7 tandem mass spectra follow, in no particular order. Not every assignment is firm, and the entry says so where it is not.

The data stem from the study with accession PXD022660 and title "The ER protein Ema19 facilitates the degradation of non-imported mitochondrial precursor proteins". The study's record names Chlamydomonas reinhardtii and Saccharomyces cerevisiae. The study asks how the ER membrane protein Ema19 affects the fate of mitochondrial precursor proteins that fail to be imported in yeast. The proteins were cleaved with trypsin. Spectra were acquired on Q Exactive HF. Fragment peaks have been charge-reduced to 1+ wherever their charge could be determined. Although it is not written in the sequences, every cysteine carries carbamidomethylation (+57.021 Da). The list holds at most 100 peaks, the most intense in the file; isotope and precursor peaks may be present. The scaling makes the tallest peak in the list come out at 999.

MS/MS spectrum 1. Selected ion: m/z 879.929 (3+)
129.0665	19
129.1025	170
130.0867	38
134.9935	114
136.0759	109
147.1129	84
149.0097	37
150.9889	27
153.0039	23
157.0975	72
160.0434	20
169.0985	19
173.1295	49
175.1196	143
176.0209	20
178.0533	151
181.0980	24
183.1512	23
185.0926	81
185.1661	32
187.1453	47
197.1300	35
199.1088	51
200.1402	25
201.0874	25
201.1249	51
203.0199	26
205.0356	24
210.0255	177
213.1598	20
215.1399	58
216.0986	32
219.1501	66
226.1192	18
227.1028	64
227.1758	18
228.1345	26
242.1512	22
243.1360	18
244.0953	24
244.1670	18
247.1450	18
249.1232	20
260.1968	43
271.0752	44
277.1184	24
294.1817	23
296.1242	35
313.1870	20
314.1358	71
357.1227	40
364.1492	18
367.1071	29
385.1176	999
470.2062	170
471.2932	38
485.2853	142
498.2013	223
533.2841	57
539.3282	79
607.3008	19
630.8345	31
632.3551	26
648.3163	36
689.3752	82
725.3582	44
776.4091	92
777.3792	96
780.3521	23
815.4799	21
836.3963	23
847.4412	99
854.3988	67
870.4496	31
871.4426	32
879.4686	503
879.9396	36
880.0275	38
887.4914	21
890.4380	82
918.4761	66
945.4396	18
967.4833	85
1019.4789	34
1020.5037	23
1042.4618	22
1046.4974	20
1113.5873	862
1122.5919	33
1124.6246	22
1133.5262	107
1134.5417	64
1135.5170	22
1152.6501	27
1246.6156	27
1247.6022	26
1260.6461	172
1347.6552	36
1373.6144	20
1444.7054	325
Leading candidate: no peptide assigned

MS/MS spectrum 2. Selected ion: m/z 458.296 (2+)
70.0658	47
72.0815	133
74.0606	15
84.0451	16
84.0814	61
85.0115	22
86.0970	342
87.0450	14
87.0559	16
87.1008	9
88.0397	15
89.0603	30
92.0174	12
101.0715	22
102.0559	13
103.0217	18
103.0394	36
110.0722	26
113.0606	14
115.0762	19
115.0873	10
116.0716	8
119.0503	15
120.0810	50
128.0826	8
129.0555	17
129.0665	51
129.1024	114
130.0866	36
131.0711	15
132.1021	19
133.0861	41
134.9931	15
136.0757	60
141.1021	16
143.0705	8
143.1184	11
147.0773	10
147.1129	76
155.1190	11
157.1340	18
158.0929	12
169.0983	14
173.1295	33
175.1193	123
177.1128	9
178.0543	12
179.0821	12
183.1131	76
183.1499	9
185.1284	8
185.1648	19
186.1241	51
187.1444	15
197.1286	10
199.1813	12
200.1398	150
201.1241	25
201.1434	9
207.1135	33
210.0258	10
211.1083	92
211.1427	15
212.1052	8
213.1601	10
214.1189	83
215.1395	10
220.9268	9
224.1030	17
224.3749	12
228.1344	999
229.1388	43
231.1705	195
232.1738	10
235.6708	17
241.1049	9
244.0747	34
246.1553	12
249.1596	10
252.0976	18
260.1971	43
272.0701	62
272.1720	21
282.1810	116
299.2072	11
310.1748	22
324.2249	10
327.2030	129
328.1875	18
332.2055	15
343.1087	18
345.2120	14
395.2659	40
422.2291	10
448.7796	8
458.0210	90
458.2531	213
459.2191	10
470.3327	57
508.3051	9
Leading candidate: no peptide assigned

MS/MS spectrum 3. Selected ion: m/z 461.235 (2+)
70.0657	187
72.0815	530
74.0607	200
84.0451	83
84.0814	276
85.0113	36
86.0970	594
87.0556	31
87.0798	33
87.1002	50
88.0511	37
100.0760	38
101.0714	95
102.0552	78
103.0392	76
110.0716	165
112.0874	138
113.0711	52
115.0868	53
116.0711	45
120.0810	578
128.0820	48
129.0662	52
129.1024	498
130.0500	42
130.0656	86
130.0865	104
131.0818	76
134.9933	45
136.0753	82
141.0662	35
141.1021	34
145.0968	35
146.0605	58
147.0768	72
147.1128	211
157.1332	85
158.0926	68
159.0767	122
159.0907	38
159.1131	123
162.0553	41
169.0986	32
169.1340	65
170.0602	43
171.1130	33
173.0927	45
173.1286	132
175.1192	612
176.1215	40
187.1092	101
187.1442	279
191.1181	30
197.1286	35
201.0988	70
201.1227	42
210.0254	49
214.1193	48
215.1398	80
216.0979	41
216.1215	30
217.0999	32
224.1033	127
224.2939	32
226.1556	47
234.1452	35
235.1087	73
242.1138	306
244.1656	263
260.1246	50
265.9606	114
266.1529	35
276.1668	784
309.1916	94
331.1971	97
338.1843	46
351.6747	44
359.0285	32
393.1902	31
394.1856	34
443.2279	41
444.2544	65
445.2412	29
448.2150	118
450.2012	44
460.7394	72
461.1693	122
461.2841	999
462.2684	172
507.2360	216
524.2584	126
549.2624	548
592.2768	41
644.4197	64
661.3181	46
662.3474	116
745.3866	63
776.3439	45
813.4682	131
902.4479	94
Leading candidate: GTTITGDTR
Est. probability: 90%
Source protein: N-terminal acetyltransferase B complex subunit MDM20 (MDM20, Q12387); Taxon: Saccharomyces cerevisiae; Residues whose order the peaks leave open: G1-T2, G6-D7
Peaks accounted for: 276.17 -> y(2), 175.12 -> y(1), 86.10 -> imm(L/I), 549.26 -> y(5), 242.11 -> b(3)-H2O, 74.06 -> imm(T), 112.09 -> imm(R-NH3), 159.08 -> b(2), 448.22 -> y(4), 662.35 -> y(6), 131.08 -> a(2), 158.09 -> y(1)-NH3, 745.39 -> y(7)-H2O, 260.12 -> b(3), 87.10 -> imm(L/I) M+1, 216.10 -> y(4)-NH3^2, 176.12 -> y(1) M+1, 141.07 -> b(2)-H2O

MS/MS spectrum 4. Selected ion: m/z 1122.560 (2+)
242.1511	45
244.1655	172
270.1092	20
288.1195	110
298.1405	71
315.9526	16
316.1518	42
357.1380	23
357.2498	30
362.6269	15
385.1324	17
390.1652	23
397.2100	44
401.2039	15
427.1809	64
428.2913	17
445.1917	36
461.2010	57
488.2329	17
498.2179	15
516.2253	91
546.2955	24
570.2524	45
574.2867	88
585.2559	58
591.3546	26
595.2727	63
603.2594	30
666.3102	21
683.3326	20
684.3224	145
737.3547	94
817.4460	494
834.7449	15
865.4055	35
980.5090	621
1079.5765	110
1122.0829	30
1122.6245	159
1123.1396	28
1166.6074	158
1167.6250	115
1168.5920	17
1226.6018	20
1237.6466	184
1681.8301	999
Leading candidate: not identified

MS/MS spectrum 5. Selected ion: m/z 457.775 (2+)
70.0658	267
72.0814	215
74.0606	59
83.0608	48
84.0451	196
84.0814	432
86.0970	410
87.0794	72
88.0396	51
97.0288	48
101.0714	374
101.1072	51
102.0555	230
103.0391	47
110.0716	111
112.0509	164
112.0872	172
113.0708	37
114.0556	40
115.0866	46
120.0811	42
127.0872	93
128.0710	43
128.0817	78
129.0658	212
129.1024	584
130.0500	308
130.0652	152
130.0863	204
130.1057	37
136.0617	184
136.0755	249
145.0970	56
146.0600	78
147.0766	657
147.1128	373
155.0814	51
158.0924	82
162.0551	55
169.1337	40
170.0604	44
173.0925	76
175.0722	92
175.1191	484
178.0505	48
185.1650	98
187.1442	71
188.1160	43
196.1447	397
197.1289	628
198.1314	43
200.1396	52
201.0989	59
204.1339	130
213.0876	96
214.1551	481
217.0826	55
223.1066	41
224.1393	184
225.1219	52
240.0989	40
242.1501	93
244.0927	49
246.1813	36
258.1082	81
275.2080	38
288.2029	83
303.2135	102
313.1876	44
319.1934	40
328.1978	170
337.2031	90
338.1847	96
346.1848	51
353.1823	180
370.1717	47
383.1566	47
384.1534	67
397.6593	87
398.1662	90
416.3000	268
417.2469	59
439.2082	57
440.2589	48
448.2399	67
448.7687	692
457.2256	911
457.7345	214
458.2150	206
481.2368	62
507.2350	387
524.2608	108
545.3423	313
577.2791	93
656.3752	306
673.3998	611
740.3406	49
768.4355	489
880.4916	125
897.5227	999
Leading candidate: QIQELRK
Est. probability: 75%
Peaks accounted for: 448.77 -> p-H2O^2, 673.40 -> y(5), 129.10 -> y(1)-H2O, 768.44 -> b(6), 214.16 -> a(2), 84.08 -> imm(K-NH3), 86.10 -> imm(L/I), 101.07 -> a(1), 147.11 -> y(1), 545.34 -> y(4), 656.38 -> y(5)-NH3, 416.30 -> y(3), 102.06 -> imm(E), 130.09 -> y(1)-NH3, 84.05 -> imm(E-H2O), 224.14 -> b(2)-H2O, 353.18 -> b(3)-NH3, 112.09 -> imm(R-NH3), 328.20 -> y(5)-H2O^2, 303.21 -> y(2), 242.15 -> b(2), 337.20 -> y(5)^2, 481.24 -> b(4)-H2O, 225.12 -> b(2)-NH3, 101.11 -> imm(K)

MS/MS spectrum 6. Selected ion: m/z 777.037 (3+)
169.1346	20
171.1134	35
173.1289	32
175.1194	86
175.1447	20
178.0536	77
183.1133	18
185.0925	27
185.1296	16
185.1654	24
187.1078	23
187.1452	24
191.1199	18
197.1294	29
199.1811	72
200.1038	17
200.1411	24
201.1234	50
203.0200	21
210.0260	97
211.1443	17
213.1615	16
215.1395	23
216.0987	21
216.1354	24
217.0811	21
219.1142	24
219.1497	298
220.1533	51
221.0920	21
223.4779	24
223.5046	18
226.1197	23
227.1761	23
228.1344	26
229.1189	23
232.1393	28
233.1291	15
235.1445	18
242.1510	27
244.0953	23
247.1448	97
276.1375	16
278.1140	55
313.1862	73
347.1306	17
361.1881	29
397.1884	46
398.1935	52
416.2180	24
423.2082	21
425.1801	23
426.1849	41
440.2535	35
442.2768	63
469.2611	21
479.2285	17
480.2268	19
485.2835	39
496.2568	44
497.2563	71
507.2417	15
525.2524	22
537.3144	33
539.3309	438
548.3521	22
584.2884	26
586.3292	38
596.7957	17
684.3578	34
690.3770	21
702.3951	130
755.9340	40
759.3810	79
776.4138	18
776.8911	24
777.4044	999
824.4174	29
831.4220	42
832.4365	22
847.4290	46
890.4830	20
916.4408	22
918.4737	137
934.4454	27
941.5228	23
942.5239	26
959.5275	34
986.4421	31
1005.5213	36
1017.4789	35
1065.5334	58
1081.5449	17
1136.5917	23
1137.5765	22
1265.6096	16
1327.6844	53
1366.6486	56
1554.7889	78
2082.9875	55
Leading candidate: no peptide assigned

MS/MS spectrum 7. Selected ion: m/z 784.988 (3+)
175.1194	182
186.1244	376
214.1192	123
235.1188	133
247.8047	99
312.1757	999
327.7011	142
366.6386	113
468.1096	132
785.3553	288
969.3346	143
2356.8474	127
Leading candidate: NVPHGCEGSEDNGQSDDKDHR
Est. probability: 60%
Peaks accounted for: 312.18 -> y(2), 186.12 -> a(2), 175.12 -> y(1), 235.12 -> PH internal, 214.12 -> b(2)